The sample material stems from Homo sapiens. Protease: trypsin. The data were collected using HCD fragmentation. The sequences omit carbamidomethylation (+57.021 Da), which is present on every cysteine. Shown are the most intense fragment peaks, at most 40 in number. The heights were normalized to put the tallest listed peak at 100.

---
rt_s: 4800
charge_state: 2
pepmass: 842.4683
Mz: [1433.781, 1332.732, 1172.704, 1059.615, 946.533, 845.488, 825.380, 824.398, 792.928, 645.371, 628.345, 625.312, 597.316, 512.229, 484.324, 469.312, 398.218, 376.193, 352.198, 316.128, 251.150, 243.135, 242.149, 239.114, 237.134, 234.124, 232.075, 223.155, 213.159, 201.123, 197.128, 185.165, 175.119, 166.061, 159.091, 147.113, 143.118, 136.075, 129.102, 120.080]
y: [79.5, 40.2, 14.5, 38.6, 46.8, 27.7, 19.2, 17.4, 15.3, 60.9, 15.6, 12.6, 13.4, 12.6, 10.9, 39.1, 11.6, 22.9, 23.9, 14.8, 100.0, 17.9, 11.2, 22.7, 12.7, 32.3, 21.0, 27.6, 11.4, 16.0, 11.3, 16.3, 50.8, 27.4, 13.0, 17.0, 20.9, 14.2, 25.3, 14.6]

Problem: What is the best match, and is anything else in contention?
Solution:
1. LHTCLLTSLPPLYR (prob. 0.99)

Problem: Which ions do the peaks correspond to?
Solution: 136.075 (Y immonium); 175.119 (y1+); 201.123 (int(SL)); 223.155 (a2+); 239.114 (int(HT)); 251.150 (b2+); 352.198 (b3+); 512.229 (b4+); 597.316 (a5+); 625.312 (b5+); 628.345 (y5-NH3+); 645.371 (y5+); 845.488 (y7+); 946.533 (y8+); 1059.615 (y9+); 1172.704 (y10+); 1332.732 (y11+); 1433.781 (y12+)

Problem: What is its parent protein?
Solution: DmX-like protein 2 (DMXL2, Q8TDJ6), residues 1575 to 1588.